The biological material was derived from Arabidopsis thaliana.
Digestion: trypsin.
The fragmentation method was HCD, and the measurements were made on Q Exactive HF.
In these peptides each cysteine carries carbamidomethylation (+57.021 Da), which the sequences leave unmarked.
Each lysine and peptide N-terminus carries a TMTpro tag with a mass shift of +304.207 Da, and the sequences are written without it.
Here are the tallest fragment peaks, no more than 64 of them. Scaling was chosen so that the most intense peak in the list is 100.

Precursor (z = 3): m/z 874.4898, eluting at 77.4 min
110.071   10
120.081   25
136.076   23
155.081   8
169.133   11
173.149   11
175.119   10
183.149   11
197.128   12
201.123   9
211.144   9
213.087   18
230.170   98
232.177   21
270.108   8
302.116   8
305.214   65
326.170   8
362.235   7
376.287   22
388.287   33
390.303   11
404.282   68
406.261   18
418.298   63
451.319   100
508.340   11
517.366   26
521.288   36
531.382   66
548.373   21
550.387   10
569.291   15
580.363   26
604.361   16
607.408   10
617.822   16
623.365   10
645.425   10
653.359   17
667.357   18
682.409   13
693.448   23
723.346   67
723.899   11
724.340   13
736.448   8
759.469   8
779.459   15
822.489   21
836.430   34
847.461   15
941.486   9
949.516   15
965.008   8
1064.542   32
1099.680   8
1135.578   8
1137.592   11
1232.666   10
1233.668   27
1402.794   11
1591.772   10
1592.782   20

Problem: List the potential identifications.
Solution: TDSDIIDATMKELEK, high

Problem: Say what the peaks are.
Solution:
305.214 intact tag
406.261 b1
451.319 y1
521.288 b2
580.363 y2
693.448 y3
723.346 b4
779.459 y8^2
822.489 y4
836.430 b5
949.516 b6
965.008 b12^2
1064.542 b7
1135.578 b8

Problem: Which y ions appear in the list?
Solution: y1, y2, y3, y4 and y8.

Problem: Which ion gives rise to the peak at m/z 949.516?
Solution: You are looking at b6 at m/z 949.516, which corresponds to the first 6 residues (TDSDII), charge 1+.

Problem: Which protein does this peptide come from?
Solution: 15-cis-phytoene desaturase, chloroplastic/chromoplastic (PDS, Q07356), residues 452 to 466 (other genes whose proteins hold it: 2).